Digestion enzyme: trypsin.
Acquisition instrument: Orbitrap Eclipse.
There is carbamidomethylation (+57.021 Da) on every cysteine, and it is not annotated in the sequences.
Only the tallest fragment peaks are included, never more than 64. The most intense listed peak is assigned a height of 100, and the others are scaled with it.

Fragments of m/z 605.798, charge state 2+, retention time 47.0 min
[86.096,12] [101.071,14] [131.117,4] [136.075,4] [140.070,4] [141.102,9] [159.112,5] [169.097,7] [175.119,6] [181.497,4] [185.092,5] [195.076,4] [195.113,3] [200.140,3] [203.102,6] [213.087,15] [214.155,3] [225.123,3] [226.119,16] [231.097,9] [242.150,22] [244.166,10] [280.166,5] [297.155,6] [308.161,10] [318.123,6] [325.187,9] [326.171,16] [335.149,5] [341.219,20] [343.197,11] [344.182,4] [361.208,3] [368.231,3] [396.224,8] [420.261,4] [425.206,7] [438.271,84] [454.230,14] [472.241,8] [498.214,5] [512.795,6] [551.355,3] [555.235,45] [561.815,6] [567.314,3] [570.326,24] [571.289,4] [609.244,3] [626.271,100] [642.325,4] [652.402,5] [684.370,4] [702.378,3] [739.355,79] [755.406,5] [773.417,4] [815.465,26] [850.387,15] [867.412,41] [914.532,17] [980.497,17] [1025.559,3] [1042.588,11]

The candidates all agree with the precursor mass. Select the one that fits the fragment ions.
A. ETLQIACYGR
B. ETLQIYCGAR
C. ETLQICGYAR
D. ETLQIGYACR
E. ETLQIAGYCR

The answer is E.

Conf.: 99%
Annotation: 175.119 y1; 335.149 y2; 498.214 y3; 555.235 y4; 626.271 y5; 739.355 y6; 867.412 y7; 980.497 y8; 231.097 b2; 344.182 b3; 472.241 b4; 318.123 y2-NH3; 609.244 y5-NH3; 850.387 y7-NH3; 213.087 b2-H2O; 326.171 b3-H2O; 454.230 b4-H2O; 567.314 b5-H2O; 203.102 a2; 214.155 int(LQ-CO); 242.150 int(LQ); 325.187 int(TLQ-H2O); 343.197 int(TLQ); 86.096 immonium L/I; 101.071 immonium Q; 136.075 immonium Y